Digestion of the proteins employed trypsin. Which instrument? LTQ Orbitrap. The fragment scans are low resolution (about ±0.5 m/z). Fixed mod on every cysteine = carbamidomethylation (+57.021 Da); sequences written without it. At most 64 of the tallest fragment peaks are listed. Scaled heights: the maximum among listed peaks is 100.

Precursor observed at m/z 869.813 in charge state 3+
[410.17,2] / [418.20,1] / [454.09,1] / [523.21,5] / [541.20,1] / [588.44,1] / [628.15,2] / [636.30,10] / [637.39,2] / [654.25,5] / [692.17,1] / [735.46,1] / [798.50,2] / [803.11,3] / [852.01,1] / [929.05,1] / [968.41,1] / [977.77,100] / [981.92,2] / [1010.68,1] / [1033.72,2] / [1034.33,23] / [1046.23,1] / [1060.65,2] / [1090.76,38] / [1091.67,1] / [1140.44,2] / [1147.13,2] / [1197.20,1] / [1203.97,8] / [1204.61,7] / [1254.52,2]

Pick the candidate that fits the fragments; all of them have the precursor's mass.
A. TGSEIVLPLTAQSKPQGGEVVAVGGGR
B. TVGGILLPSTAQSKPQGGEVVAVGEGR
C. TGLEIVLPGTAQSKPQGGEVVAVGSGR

TVGGILLPSTAQSKPQGGEVVAVGEGR, labeled B. Tally of matched b and y ions: 4 for A, 16 for B and 1 for C.

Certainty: 99%
Ion assignments:
523.21	b6-H2O
636.30	b7-H2O
637.39	b7-H2O isotope
654.25	b7
803.11	y25³⁺
977.77	y20²⁺
1034.33	y21²⁺
1090.76	y22²⁺
1203.97	y25²⁺